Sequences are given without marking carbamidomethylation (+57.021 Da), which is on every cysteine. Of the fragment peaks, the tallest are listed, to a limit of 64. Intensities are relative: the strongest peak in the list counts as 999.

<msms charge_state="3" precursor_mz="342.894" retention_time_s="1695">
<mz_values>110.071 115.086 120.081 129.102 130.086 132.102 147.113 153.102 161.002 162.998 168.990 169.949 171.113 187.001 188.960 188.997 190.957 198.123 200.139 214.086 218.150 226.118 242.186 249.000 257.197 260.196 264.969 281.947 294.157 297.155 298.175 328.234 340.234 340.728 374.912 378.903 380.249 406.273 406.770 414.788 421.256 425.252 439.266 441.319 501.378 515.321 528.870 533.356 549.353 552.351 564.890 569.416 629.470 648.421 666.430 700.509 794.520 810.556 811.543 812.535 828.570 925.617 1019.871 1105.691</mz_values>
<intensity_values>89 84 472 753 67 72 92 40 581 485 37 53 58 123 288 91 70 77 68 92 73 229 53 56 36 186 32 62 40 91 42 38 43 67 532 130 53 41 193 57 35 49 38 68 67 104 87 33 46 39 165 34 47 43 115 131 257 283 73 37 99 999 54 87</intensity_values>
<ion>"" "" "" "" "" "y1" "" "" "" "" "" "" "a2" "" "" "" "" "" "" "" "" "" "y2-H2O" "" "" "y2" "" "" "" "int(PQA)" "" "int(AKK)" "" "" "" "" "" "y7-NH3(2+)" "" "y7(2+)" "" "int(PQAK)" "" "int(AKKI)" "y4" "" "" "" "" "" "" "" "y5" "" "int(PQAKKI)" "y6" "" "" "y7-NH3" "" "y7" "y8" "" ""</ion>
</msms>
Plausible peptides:
#1 TPQAKKIKL (99%)
Elemental formula: C47H87N13O12; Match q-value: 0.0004; Protein: Nucleolar and coiled-body phosphoprotein 1 (NOLC1, Q14978); Taxon: Homo sapiens; Measured neutral mass: 1025.660 Da; Order not shown by the fragments: K6-I7

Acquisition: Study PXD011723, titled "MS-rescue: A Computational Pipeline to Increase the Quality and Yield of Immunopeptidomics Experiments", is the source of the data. The sample was sourced from Homo sapiens. Sample conditions: strain: Jurkat; material: cells; health: T-cell acute lymphoblastic leukemia; treatment: lysis with sodium deoxycholate; dose: 0.25% (w/v); extract: HLA class I immunoprecipitation (W6/32); fraction: pooled even fractions. The peptides under study were measured in the absence of a protease digestion step. Spectra were acquired on Orbitrap Fusion Lumos.